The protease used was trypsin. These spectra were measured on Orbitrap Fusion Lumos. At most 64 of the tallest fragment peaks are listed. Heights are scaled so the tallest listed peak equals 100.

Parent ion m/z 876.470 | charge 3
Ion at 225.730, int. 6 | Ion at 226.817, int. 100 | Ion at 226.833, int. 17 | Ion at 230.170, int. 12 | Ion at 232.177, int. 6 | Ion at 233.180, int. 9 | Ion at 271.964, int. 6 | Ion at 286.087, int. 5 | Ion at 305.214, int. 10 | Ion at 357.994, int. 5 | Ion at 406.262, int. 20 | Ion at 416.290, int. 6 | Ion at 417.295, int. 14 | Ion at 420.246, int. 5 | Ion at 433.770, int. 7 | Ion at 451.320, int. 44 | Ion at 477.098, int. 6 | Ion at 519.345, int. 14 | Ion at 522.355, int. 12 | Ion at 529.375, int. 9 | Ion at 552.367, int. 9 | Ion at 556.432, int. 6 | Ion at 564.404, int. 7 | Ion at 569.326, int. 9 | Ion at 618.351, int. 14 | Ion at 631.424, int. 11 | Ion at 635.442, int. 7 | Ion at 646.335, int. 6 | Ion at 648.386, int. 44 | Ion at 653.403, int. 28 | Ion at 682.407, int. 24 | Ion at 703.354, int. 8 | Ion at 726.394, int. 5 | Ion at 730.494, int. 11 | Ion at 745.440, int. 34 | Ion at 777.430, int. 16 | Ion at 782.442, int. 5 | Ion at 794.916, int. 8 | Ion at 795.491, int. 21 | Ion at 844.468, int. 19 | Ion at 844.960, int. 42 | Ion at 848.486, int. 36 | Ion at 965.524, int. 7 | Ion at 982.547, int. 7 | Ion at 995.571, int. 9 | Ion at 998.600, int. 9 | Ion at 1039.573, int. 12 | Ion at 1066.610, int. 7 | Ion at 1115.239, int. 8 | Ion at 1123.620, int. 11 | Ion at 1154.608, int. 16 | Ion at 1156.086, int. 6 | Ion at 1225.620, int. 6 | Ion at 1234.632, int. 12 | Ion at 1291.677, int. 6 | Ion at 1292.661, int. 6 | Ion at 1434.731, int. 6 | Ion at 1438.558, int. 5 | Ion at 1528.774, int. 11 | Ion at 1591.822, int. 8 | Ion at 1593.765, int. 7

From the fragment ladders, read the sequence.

The uncharged mass of the precursor at m/z 876.470 (3+) is 2626.388 Da.

y series read C-terminus first; origin at water plus a proton (19.018):
y1 451.320: +432.302 = K(+304.21)
y2 522.355: +71.035 = A
y3 653.403: +131.048 = M
y4 782.442: +129.039 = E
y6 982.547: +200.105 = possibly L/I + S, or T + V
y7 1039.573: +57.026 = G
y8 1154.608: +115.035 = maybe D
y9 1291.677: +137.069 = H
Last y ion to MH+: 1335.72 = a gap, left open

b series (read from the N-terminus; start 1.007, a proton):
b1 406.262: +405.255 = T with the terminal +304.21
b2 569.326: +163.064 = Y
b3 682.407: +113.081 = L/I
b4 795.491: +113.084 = L/I
b6 995.571: +200.080 = possibly A + E
b7 1066.610: +71.039 = A
b8 1123.620: +57.010 = G

From b 1123.620, y 1291.677 and the neutral mass: 213.11 = possibly G + R, or N + V

From these steps alone: (tmtpro)-TYLL{200.080}AG{213.11}H{115.035}G{200.105}EMAK(tmtpro). Read L as L or I.

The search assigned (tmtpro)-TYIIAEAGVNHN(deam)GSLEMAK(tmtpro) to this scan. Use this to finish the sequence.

The gap of 200.080 is AE, calculated 200.080.
The gap of 213.11 is VN, calculated 213.111.
The gap of 115.035 is N(deam), calculated 115.027.
The gap of 200.105 is SL, calculated 200.116.
The whole peptide comes to 2626.392 Da, against 2626.388 measured.

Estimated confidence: near certain, 99%
Peak annotations: y1 = 451.320 | y2 = 522.355 | y3 = 653.403 | y4 = 782.442 | y6 = 982.547 | y7 = 1039.573 | y8 = 1154.608 | y9 = 1291.677 | y9^2+ = 646.335 | y10^2+ = 703.354 | b1 = 406.262 | b2 = 569.326 | b3 = 682.407 | b4 = 795.491 | b6 = 995.571 | b7 = 1066.610 | b8 = 1123.620 | b12^2+ = 794.916 | y6-17 = 965.524 | cleaved tag = 305.214